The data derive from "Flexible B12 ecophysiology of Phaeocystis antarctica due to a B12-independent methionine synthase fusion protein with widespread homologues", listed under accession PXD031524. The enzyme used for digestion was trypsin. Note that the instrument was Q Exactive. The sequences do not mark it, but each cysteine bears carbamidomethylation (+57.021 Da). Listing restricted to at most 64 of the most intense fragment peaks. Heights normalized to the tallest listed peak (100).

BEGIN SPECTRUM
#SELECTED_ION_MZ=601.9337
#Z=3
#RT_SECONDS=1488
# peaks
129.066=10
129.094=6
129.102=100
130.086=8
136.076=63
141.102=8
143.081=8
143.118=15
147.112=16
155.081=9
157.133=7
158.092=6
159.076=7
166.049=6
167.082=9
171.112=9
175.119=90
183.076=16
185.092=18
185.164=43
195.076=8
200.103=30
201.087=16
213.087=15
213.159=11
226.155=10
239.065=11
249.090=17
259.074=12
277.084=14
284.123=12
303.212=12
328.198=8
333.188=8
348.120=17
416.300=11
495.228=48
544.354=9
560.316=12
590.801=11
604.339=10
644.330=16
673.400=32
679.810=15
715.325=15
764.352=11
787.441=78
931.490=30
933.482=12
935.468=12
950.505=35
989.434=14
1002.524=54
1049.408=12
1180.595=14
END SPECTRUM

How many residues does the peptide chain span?
Number of residues: 14.

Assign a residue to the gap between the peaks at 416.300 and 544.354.
The match is glutamine (Q): gap 128.054, residue mass 128.059.

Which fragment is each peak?
175.119 y1
787.441 y6
136.076 imm. Y
950.505 y7
673.400 y5
249.090 a2
348.120 b3
183.076 internal EA-18
201.087 internal EA
213.087 b2-64
1180.595 y9
277.084 b2
933.482 y7-17
259.074 b2-18
284.123 b3-64
303.212 y2
764.352 y12^2
590.801 y9^2
416.300 y3
544.354 y4
328.198 y5-18^2
158.092 y1-17

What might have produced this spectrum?
M[Oxidation]EAEM[Oxidation]TEYNEQLKR (confidence 0.99)

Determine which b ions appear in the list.
b2 and b3.